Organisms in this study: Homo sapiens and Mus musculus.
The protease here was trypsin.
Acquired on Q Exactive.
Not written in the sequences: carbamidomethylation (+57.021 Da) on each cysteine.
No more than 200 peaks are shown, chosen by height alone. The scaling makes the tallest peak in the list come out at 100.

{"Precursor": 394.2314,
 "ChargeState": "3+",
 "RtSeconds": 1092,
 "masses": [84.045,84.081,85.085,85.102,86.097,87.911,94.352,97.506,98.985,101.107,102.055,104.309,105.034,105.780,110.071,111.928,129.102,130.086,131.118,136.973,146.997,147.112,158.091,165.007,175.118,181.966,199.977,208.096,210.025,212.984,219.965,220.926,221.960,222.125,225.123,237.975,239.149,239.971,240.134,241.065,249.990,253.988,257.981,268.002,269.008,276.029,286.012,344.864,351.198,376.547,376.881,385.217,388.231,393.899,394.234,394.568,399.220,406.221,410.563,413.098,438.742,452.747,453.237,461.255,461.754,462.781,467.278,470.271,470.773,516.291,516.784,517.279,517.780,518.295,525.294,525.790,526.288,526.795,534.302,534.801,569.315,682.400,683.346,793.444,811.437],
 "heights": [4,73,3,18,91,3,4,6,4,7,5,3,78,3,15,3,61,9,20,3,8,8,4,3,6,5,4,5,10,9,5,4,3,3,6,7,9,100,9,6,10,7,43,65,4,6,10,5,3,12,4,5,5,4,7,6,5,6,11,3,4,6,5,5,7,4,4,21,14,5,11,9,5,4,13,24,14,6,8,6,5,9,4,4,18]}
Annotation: 147.112 -> y1, 569.315 -> y4, 682.400 -> y5, 811.437 -> y6, 406.221 -> y6++, 470.271 -> y7++, 534.302 -> y8++, 129.102 -> y1-H2O, 130.086 -> y1-NH3, 793.444 -> y6-H2O, 461.754 -> y7-NH3++, 525.294 -> y8-H2O++, 525.790 -> y8-NH3++, 225.123 -> b2-NH3, 388.231 -> prec-H2O+++, 84.045 -> imm(E-H2O), 84.081 -> imm(K-NH3), 86.097 -> imm(L/I), 101.107 -> imm(K), 102.055 -> imm(E), 110.071 -> imm(H), 85.085 -> imm(K-NH3) isotope, 470.773 -> y7++ isotope, 526.288 -> y8-NH3++ isotope, 534.801 -> y8++ isotope
Interpretation: LQKEIERHK (confident)
Modified residues: none; Elemental formula: C51H89N17O15; Theoretical neutral mass: 1179.6724 Da; Mass error: -0.0 ppm; Share of listed intensity explained: 41%; Bonds covered: 6 of 8; From protein: ATPase inhibitor, mitochondrial (ATP5IF1, Q9UII2); Protein positions: 88-96; Residues whose order the peaks leave open: E6-H8